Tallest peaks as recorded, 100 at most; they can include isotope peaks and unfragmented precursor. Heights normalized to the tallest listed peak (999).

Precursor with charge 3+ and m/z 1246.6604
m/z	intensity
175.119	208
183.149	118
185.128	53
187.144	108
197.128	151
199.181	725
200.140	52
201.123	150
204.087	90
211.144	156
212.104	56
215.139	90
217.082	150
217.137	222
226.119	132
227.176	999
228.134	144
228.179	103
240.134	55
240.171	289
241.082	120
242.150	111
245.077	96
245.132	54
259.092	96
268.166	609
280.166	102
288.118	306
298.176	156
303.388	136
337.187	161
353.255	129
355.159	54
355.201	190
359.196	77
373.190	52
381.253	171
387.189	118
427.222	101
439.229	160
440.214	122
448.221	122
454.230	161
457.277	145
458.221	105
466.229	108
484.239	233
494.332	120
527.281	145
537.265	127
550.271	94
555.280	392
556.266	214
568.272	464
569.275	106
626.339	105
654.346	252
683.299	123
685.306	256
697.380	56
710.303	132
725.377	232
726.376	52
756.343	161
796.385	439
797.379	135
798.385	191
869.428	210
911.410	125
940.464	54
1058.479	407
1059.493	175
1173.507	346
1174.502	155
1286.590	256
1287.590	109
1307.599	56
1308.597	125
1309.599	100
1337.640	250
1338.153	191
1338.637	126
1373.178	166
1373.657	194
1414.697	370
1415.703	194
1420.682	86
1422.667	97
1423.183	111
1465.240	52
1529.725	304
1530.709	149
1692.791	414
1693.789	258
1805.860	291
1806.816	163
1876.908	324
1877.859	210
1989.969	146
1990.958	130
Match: ILIPGISEAVAPVTEEELALYDKIDFDLDEYTR
Confidence: 99%
PTMs: none
Calculated mass: 3736.8975 Da
Cleavages seen: 19 of 32
Protein match: Cytosolic non-specific dipeptidase (CNDP2, A0ABI7X4T6)
Species: Felis catus
Measured neutral mass: 3736.959 Da
Peaks accounted for: y1 at 175.119; internal IP-CO at 183.149; internal LA at 185.128; internal PV at 197.128; a2 at 199.181; internal IS at 201.123; internal IP at 211.144; internal SE at 217.082; b2 at 227.176; b2 13C at 228.179; internal EE-H2O at 241.082; internal AVA at 242.150; internal DE at 245.077; internal EE at 259.092; internal IPG at 268.166; internal PVT-H2O at 280.166; internal SEA at 288.118; internal PVT at 298.176; internal LIPG at 381.253; internal GISE at 387.189; internal PVTE at 427.222; y3 at 439.229; internal PGISE at 484.239; b5 at 494.332; internal PGISEA at 555.280; y4 at 568.272; y4 13C at 569.275; y5 at 683.299; internal PVTEEE at 685.306; y6 at 796.385; y7 at 911.410; y8 at 1058.479; y9 at 1173.507; y9 13C at 1174.502; y10 at 1286.590; y10 13C at 1287.590; y22++ at 1337.640; y23++ at 1373.178; y11 at 1414.697; y11 13C at 1415.703; y12 at 1529.725; y13 at 1692.791; y13 13C at 1693.789; y14 at 1805.860; y15 at 1876.908; y16 at 1989.969; y16 13C at 1990.958

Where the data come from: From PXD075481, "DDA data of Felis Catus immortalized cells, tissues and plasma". Species sampled: Felis catus. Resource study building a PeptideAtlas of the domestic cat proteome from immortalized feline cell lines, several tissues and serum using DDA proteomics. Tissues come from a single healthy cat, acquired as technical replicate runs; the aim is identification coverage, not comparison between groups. Sample conditions: material: brain tissue; health: healthy. Enzymatic digestion was performed using trypsin. Which instrument and fragmentation? Q Exactive HF and HCD.